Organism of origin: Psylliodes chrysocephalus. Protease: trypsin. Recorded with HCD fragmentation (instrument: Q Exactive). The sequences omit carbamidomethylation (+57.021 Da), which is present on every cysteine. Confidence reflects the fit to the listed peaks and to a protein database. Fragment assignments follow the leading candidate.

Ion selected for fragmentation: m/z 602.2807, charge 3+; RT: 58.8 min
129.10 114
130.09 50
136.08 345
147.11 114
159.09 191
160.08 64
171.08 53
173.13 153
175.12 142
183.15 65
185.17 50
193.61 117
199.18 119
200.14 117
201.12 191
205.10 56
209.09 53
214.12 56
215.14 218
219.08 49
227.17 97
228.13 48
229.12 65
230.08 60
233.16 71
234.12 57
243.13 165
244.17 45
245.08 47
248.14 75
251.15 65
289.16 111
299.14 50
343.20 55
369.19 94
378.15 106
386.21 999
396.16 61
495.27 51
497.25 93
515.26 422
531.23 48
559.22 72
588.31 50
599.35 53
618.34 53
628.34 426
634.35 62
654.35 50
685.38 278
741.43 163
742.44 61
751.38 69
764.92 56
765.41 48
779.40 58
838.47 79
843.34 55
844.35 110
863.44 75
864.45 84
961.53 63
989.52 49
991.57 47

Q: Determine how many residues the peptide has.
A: The peptide is 15 residues long.

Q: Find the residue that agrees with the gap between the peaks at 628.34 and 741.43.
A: They sit 113.09 apart, and that matches leucine or isoleucine (L/I) (residue mass 113.08).

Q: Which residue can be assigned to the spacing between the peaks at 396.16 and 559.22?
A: Delta = 163.06; match: tyrosine (Y) (residue mass 163.06).

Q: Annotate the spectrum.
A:
136.08  imm. Y
175.12  y1
193.61  y4^2
199.18  internal LI-CO
205.10  a2
215.14  internal EL-CO
227.17  internal LI
230.08  internal ND
243.13  internal EL
245.08  internal DE
289.16  y3
369.19  y4-NH3
378.15  b3-H2O
386.21  y4
396.16  b3
497.25  y5-H2O
515.26  y5
531.23  a4
559.22  b4
628.34  y6
741.43  y7

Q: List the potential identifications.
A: MTYYFNDELIEPGGR
ID confidence: secure, 99%

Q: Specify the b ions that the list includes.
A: b3 and b4.